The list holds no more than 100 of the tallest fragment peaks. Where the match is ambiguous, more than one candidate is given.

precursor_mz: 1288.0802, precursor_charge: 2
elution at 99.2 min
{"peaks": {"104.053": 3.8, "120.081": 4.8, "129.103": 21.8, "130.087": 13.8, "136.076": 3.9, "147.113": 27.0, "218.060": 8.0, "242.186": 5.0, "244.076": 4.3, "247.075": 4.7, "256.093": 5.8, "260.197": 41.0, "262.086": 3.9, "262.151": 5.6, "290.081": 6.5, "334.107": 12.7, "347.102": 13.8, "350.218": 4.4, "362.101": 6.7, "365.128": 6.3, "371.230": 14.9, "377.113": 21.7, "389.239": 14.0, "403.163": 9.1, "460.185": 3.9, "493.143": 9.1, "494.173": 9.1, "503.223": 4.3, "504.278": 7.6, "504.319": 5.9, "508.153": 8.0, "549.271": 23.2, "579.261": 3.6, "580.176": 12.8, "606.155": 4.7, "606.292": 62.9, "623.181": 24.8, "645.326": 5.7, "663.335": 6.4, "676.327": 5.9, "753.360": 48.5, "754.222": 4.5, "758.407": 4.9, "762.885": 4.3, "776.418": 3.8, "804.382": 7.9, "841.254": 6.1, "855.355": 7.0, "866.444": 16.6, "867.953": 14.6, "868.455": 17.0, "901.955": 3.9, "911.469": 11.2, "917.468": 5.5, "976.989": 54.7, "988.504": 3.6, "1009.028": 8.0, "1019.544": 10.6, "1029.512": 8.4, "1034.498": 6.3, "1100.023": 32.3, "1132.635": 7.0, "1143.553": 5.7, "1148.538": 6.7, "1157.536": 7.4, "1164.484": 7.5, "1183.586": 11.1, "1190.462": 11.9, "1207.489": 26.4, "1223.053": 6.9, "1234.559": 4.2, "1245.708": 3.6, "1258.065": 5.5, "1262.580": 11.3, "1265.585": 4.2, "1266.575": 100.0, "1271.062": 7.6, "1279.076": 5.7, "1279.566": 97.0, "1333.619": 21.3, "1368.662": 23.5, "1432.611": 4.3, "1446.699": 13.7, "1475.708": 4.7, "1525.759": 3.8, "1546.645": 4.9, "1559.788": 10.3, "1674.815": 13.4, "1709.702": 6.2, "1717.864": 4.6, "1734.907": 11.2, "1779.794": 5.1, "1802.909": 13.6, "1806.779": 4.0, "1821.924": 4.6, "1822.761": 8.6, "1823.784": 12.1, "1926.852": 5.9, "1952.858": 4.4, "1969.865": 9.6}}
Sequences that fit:
  [+43.0058]-SMDMDMSPLRPQNYLFGC[+57.0215]ELK (confidence 0.99)
Elemental formula: C109H171N29O35S4 | Calculated mass: 2574.1375 Da | Precursor mass error: +3.2 ppm | Share of listed intensity explained: 69% | Backbone bonds with an ion: 18 of 20 | Species: Homo sapiens | Order not fixed by the main ion series: P8-L9, P11-Q12
Annotated peaks: 104.053 immonium M; 120.081 immonium F; 129.103 y1-H2O; 130.087 y1-NH3; 136.076 immonium Y; 147.113 y1; 218.060 GC[+57.0215] internal; 242.186 y2-H2O; 244.076 b2-H2O; 247.075 MD internal; 260.197 y2; 262.086 b2; 290.081 C[+57.0215]E internal; 334.107 DMS internal; 347.102 GC[+57.0215]E internal; 362.101 DMD internal; 365.128 FGC[+57.0215] internal; 371.230 y3-H2O; 377.113 b3; 389.239 y3; 403.163 C[+57.0215]EL internal; 460.185 GC[+57.0215]EL internal; 493.143 MDMD internal; 494.173 FGC[+57.0215]E internal; 503.223 PQNY internal; 508.153 b4; 549.271 y4; 606.292 y5; 623.181 b5; 676.327 y11-NH3(2+); 753.360 y6; 754.222 b6; 762.885 y12(2+); 841.254 b7; 855.355 b14(2+); 866.444 y7; 867.953 y14(2+); 868.455 y14(2+) M+1; 911.469 y15(2+); 976.989 y16(2+); 1029.512 y8; 1034.498 y17(2+); 1100.023 y18(2+); 1143.553 y9; 1148.538 y19-H2O(2+); 1157.536 y19(2+); 1190.462 b10-NH3; 1207.489 b10; 1223.053 y20(2+); 1279.076 parent-H2O(2+); 1279.566 parent-NH3(2+); 1368.662 y11; 1432.611 b12; 1546.645 b13; 1709.702 b14; 1717.864 y14-NH3; 1734.907 y14; 1821.924 y15; 1969.865 b16

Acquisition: Species: Homo sapiens. Dissociation method: HCD.